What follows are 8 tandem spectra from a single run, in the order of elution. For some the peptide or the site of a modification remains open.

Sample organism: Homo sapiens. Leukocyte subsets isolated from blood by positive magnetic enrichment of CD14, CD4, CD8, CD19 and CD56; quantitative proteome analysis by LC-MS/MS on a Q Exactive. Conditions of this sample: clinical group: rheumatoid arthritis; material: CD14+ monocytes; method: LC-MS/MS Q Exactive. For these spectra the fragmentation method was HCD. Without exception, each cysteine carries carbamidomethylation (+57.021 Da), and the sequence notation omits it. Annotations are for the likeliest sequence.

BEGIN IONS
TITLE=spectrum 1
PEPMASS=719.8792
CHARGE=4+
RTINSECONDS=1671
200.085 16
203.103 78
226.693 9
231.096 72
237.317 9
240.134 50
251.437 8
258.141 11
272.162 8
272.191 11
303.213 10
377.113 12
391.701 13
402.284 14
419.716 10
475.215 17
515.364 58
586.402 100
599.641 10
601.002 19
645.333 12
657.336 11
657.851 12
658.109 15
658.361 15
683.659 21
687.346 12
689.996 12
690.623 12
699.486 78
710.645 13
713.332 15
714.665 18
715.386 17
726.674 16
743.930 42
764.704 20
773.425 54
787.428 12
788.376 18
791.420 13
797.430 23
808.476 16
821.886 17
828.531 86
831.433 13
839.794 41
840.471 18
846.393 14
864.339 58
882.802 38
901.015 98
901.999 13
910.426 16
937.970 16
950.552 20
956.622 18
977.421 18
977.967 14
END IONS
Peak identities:
ion	m/z
a2	203.103
b2	231.096
y2	303.213
internal-TCD	377.113
y3	402.284
y4	515.364
y5	586.402
y16+++	601.002
b18+++	683.659
y6	699.486
precursor-H2O++++	715.386
b19+++	726.674
y13++	743.930
b14++	788.376
y7	828.531
y22+++	839.794
b7	864.339
y23+++	882.802
y16++	901.015
y17++	950.552
y8	956.622
b8	977.421
Match: TEEKTCDLVGEKGKESEKELALVKR (99%)
Theoretical neutral mass: 2875.4961 Da | Species: Homo sapiens | Stretches of unproven order: T1-E2, K4-D7, G10-K12, G13-K14, E15-E17, K24-R25

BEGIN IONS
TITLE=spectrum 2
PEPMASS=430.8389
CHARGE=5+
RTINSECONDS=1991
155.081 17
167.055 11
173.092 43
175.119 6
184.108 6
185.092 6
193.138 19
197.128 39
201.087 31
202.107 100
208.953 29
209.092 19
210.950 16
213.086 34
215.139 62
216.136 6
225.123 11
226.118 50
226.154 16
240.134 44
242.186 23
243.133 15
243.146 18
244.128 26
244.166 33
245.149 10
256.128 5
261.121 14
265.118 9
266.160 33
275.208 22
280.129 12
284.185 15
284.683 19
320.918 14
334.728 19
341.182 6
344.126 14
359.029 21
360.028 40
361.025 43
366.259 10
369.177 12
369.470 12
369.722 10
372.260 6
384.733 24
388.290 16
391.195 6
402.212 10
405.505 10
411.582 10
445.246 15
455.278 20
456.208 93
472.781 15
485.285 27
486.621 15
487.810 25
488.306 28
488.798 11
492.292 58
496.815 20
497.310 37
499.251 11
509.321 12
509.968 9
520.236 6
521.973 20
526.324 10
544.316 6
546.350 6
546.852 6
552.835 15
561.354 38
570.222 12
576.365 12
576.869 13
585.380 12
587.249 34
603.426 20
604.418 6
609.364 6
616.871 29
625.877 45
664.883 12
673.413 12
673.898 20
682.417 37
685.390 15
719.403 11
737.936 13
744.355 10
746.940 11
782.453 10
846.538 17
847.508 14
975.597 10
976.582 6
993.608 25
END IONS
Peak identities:
ion	m/z
a2	216.136
b2-H2O	226.118
b2	244.128
y2	275.208
b3	341.182
internal-PDM	344.126
y6++	366.259
y3	388.290
internal-KFD	391.195
y11+++	455.278
b4	456.208
y8-H2O++	488.306
y8-NH3++	488.798
y8++	497.310
internal-EKFD	520.236
y13+++	521.973
y9-NH3++	552.835
y9++	561.354
b5-NH3	570.222
b5	587.249
y10-H2O++	616.871
y10++	625.877
y11-H2O++	673.413
y11-NH3++	673.898
y11++	682.417
y12-H2O++	737.936
y12++	746.940
y13++	782.453
y7	846.538
y8-H2O	975.597
y8-NH3	976.582
y8	993.608
Match: DKPDMAEIEKFDKSKLKK (90%)
Theoretical neutral mass: 2149.1453 Da | Species: Homo sapiens | Stretches of unproven order: D1-K2, K13-K15

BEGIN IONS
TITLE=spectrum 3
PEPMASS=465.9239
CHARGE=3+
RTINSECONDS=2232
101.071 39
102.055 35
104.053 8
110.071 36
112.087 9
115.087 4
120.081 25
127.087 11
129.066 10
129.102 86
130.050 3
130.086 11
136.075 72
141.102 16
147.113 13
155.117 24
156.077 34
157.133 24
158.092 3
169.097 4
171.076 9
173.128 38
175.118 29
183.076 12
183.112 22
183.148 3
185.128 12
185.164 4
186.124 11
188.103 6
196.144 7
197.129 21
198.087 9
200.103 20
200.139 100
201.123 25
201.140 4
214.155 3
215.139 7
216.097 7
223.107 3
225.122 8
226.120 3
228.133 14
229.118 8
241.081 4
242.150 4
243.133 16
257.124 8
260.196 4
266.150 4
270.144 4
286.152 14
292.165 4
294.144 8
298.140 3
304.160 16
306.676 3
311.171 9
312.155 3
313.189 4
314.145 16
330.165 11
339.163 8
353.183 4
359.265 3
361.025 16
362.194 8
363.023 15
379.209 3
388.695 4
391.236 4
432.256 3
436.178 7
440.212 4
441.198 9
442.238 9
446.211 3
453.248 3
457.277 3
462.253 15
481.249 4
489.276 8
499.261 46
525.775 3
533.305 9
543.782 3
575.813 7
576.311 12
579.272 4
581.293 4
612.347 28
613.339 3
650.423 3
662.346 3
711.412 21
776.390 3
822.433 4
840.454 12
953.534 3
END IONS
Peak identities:
ion	m/z
imm(Q)	101.071
imm(E)	102.055
imm(H)	110.071
y2++	129.066
y1	156.077
a2	200.139
a2 isotope	201.140
b2	228.133
y2	257.124
y6++	306.676
internal-SLE-H2O	312.155
y3	314.145
internal-SLE	330.165
b3-NH3	339.163
y4	442.238
y5-H2O	481.249
y5	499.261
b10-NH3++	533.305
y11-H2O++	575.813
y11-NH3++	576.311
y6	612.347
y7	711.412
y8	840.454
y9	953.534
Match: NIQSLEVIGKGTH (99%)
Theoretical neutral mass: 1394.7518 Da | Species: Homo sapiens | Stretches of unproven order: N1-I2, Q3-S4

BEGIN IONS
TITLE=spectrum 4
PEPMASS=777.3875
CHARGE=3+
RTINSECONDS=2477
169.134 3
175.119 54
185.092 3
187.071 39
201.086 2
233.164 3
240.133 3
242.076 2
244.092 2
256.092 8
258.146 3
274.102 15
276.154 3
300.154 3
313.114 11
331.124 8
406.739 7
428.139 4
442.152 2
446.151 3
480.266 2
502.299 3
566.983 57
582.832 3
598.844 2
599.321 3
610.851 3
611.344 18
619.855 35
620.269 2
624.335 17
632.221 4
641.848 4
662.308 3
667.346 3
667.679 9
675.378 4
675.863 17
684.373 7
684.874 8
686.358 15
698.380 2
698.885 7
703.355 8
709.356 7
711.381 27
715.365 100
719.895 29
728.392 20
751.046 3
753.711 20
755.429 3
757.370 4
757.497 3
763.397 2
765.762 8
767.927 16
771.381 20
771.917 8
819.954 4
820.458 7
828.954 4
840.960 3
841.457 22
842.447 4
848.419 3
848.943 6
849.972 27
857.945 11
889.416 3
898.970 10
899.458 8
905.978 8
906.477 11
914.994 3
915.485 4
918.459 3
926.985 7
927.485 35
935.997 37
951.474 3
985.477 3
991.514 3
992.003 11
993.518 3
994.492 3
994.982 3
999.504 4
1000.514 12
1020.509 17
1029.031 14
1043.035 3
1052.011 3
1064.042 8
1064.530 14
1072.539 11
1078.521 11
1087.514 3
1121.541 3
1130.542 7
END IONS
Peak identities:
ion	m/z
y1	175.119
b2	187.071
internal-AE	201.086
internal-GEG	244.092
b3-H2O	256.092
b3	274.102
b4-H2O	313.114
b4	331.124
y7++	406.739
b5-H2O	442.152
y4	502.299
y11-NH3++	582.832
y12-H2O++	610.851
y12-NH3++	611.344
y12++	619.855
b7	632.221
y13-H2O++	675.378
y13-NH3++	675.863
y13++	684.373
y13++ isotope	684.874
y20+++	686.358
y14-NH3++	711.381
y21+++	715.365
y14++	719.895
y22+++	753.711
y15-NH3++	767.927
precursor-H2O+++	771.381
y16-H2O++	840.960
y16-NH3++	841.457
y16++	849.972
y17-NH3++	898.970
y18-H2O++	926.985
y18-NH3++	927.485
y18++	935.997
y19-H2O++	991.514
y19-NH3++	992.003
y19++	1000.514
y20-NH3++	1020.509
y20++	1029.031
y21-NH3++	1064.042
y21++	1072.539
b22++	1078.521
y22-NH3++	1121.541
Match: ADSGEGDFLAEGGGVRGPRVVER (99%)
Theoretical neutral mass: 2329.1411 Da | Species: Homo sapiens | Stretches of unproven order: G6-D7, F8-L9, G12-R16, G17-R19, V20-E22

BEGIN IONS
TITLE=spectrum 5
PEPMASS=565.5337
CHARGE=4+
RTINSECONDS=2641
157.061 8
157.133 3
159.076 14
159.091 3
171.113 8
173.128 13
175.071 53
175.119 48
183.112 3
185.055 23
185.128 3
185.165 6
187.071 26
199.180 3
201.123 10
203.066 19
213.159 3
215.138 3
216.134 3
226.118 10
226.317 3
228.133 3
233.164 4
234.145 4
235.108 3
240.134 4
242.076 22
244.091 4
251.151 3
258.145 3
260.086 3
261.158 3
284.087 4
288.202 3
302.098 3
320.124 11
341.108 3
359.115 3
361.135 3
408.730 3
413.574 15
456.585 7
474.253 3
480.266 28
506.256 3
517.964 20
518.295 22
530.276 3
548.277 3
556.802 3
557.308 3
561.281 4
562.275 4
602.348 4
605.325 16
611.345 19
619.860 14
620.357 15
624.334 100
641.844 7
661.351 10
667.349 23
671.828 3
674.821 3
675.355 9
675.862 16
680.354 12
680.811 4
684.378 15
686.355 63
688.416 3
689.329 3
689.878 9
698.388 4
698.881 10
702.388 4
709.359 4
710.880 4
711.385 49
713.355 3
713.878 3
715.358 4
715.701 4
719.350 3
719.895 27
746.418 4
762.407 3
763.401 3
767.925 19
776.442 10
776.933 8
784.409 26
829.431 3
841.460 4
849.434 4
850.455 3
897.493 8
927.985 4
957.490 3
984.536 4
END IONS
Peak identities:
ion	m/z
internal-LA-CO	157.133
internal-GE-CO	159.076
a2	175.071
y1	175.119
b2-H2O	185.055
internal-LA	185.128
internal-GE	187.071
b2	203.066
internal-FL-CO	233.164
b3-H2O	242.076
internal-GEG	244.091
b3	260.086
internal-FL	261.158
internal-EGD-H2O	284.087
internal-EGD	302.098
internal-GDF	320.124
y12+++	413.574
y13+++	456.585
y14+++	480.266
y15+++	517.964
y15+++ isotope	518.295
precursor-NH3++++	561.281
y17+++	605.325
y12-NH3++	611.345
y12++	619.860
y12++ isotope	620.357
y18+++	624.334
y19+++	667.349
y13-NH3++	675.862
y13++	684.378
y20+++	686.355
y14-NH3++	711.385
y21+++	715.358
y14++	719.895
y15-NH3++	767.925
y15++	776.442
y16-NH3++	841.460
Match: DSGEGDFLAEGGGVRGPRVVER (90%)
Theoretical neutral mass: 2258.1040 Da | Species: Homo sapiens | Stretches of unproven order: D6-F7, G11-E21

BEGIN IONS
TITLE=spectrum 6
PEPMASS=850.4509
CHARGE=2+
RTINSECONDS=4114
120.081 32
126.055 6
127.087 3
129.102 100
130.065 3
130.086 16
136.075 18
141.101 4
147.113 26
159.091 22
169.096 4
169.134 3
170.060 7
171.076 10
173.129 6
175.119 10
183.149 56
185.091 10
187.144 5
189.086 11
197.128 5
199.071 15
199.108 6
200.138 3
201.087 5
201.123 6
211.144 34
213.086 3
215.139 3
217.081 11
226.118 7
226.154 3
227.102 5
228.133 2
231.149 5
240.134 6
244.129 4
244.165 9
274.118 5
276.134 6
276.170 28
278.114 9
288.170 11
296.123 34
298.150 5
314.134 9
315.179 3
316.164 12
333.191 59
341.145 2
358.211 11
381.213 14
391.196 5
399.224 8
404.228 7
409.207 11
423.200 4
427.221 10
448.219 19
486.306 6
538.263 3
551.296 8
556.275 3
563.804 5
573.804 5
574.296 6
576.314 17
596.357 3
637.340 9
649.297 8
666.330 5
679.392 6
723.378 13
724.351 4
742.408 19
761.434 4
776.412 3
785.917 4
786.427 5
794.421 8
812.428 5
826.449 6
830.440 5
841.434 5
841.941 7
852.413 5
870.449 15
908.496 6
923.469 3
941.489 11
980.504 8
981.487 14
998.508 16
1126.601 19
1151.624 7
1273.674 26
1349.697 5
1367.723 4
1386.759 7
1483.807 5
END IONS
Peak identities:
ion	m/z
imm(F)	120.081
y1-H2O	129.102
y1-NH3	130.086
y1	147.113
imm(W)	159.091
internal-PI-CO	183.149
internal-SP	185.091
a2	189.086
b2-H2O	199.071
internal-PI	211.144
b2	217.081
internal-KD	244.129
internal-QF	276.134
internal-FK	276.170
b3-H2O	296.123
b3	314.134
y2-H2O	315.179
y2-NH3	316.164
y2	333.191
internal-PIF	358.211
internal-FKD	391.196
a4	399.224
internal-FKQ	404.228
b4-H2O	409.207
internal-QFF	423.200
b4	427.221
y3	448.219
internal-PIFK	486.306
internal-FFKD	538.263
internal-FKQF	551.296
b5-H2O	556.275
y8++	563.804
y4	576.314
y9++	637.340
y5	723.378
y11++	742.408
internal-PIFKQF	761.434
y12++	785.917
b7-H2O	812.428
b7	830.440
precursor-H2O++	841.434
precursor-H2O++ isotope	841.941
y6	870.449
y7-H2O	980.504
y7-NH3	981.487
y7	998.508
y8	1126.601
y9	1273.674
b11-H2O	1349.697
y10	1386.759
y11	1483.807
Match: ESPIFKQFFKDWK (90%)
Theoretical neutral mass: 1698.8770 Da | Species: Homo sapiens | Stretches of unproven order: none

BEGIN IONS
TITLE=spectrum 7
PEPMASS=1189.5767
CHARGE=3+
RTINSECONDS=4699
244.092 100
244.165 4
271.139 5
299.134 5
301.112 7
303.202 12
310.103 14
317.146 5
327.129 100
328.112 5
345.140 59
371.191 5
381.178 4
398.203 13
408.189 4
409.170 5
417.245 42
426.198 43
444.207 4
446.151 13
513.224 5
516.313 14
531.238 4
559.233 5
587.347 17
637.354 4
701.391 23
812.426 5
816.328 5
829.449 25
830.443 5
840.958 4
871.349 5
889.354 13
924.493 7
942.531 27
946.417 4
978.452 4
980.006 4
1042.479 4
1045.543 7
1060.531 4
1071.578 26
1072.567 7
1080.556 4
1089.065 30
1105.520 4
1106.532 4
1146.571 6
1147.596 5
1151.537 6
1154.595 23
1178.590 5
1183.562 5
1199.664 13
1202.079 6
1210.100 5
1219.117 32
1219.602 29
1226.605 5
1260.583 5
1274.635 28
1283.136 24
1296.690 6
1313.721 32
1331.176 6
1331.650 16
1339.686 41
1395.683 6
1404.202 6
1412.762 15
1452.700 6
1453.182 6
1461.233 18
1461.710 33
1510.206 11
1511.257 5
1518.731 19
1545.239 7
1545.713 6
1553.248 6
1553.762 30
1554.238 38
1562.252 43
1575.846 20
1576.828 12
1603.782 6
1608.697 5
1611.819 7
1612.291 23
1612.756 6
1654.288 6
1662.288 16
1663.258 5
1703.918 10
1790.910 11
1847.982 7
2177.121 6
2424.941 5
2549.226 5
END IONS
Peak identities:
ion	m/z
b2	244.092
internal-VNG	271.139
y3	303.202
a3	317.146
b3-H2O	327.129
b3-NH3	328.112
b3	345.140
internal-ELQ	371.191
y4	417.245
b4-H2O	426.198
b4	444.207
internal-SDNE	446.151
b5-H2O	513.224
y5	516.313
b5	531.238
y6	587.347
y7	701.391
y8-NH3	812.426
y8	829.449
b8-H2O	871.349
b8	889.354
y17++	924.493
y9	942.531
y18-NH3++	980.006
y19++	1045.543
y10	1071.578
y20-NH3++	1080.556
y20++	1089.065
y21++	1154.595
precursor-H2O+++	1183.562
y11	1199.664
y22-H2O++	1210.100
y22++	1219.117
y23-NH3++	1274.635
y23++	1283.136
y12-NH3	1296.690
y12	1313.721
y24-NH3++	1331.176
y24++	1339.686
y25-NH3++	1395.683
y25++	1404.202
y26-NH3++	1452.700
y26++	1461.233
y27-NH3++	1510.206
y27++	1518.731
y28-H2O++	1553.248
y28++	1562.252
y14	1575.846
y30++	1662.288
y15	1703.918
y17	1847.982
y20	2177.121
Match: DQTVSDNELQEMSNQGSKYVNKEIQNAVNGVK (99%)
Theoretical neutral mass: 3565.6955 Da | Species: Homo sapiens | Stretches of unproven order: D1-Q2, N14-Q15, G16-S17, Y19-V20, G30-K32

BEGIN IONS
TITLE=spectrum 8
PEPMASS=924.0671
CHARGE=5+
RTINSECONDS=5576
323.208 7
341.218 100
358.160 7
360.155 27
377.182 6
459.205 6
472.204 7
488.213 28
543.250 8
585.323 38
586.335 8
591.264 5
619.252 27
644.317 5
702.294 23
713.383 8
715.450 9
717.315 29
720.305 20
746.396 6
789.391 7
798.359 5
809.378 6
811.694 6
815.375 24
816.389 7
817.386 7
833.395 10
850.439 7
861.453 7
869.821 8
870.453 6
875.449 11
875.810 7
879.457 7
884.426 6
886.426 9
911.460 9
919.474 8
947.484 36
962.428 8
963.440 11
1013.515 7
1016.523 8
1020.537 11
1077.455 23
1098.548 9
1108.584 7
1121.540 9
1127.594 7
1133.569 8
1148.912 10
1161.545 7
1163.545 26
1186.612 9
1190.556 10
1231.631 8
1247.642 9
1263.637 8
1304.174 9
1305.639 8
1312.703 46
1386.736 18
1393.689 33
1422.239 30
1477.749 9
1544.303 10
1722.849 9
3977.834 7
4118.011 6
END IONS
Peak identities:
ion	m/z
b3-H2O	323.208
b3	341.218
y3-NH3	358.160
internal-PFD	360.155
internal-TIED	459.205
internal-EDLN	472.204
internal-PFDQ	488.213
y5	585.323
internal-PFDQM	619.252
y6	713.383
internal-PFDQMT	720.305
internal-PYWPHQ	809.378
y7	850.439
y8	947.484
b26+++	1020.537
y9	1133.569
y21-NH3++	1304.174
y21++	1312.703
y11	1393.689
y24-NH3++	1477.749
Match: NLIPFDQMTIEDLNEAFPETKLDKKKYPYWPHQPIENL via the M+1 peak (35%); NLIPFDQMTIEDLN[Deamidated]EAFPETKLDKKKYPYWPHQPIENL (15%); NLIPFDQ[Deamidated]MTIEDLNEAFPETKLDKKKYPYWPHQPIENL (10%)